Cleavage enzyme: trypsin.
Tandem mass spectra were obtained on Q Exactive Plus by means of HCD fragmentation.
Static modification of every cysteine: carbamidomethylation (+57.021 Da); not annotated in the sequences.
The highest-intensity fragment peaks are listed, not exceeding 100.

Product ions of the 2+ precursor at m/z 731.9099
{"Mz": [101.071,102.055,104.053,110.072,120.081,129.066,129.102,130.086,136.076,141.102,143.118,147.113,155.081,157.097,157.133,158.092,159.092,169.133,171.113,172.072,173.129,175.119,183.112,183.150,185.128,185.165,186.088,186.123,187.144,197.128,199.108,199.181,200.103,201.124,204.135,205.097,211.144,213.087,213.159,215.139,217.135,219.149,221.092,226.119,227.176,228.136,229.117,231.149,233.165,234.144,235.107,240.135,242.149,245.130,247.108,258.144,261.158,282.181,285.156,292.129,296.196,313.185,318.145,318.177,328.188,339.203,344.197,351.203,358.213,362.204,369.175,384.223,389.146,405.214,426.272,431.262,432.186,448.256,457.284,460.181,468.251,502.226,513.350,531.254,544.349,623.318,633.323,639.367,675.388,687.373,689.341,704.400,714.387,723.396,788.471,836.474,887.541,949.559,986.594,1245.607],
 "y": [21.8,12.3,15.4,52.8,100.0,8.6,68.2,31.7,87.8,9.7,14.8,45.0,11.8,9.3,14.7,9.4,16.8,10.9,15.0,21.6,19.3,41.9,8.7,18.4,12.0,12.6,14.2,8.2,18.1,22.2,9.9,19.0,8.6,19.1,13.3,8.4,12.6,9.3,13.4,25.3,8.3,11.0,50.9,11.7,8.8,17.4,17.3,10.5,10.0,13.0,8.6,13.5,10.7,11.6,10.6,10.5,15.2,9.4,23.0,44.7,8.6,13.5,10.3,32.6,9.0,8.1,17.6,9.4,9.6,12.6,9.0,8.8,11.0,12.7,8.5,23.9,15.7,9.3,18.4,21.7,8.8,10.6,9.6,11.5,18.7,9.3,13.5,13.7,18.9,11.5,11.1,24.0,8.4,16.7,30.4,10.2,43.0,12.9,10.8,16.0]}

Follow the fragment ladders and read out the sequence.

The precursor m/z of 731.9099 at charge 2+ translates to a neutral mass of 1461.805 Da.

y series, reading in from the C-terminus, initial value water plus a proton (19.018):
y1 147.113: +128.095 = K
y2 261.158: +114.045 = N
y3 318.177: +57.019 = G
y4 431.262: +113.085 = L/I
y5 544.349: +113.087 = L/I
y6 675.388: +131.039 = M
y7 788.471: +113.083 = L/I
y8 887.541: +99.070 = V
y9 986.594: +99.053 = V
From the last y ion up to MH+: 476.22 = residues not identified by this step

With a proton (1.007) as the starting point, the b ladder from the N-terminus reads:
b2 221.092: +220.085 = a gap that could be G + Y
b3 292.129: +71.037 = A

The complement of y 986.594 lies 185.10 from b 292.129: a gap that could be A + N, or G + K, or G + Q

Sequence with mass gaps: [gap 220.085]A[gap 185.10]VVLMLLGNK. Each L may be isoleucine.

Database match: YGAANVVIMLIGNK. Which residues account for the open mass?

220.085 Da is YG, whose residues add up to 220.085.
185.10 Da is AN, whose residues add up to 185.080.
The whole peptide comes to 1461.801 Da, against 1461.805 measured.

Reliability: 0.99
Peak labels: 104.053 (immonium M), 129.102 (y1-H2O), 130.086 (y1-NH3), 136.076 (immonium Y), 147.113 (y1), 200.103 (int. GAA), 221.092 (b2), 261.158 (y2), 285.156 (int. ANV), 292.129 (b3), 313.185 (int. NVV), 318.177 (y3), 358.213 (int. IML), 384.223 (int. ANVV), 426.272 (int. NVVI), 431.262 (y4), 457.284 (int. VIML), 460.181 (b5-NH3), 544.349 (y5), 675.388 (y6), 723.396 (p-NH3 2+), 788.471 (y7), 887.541 (y8), 986.594 (y9)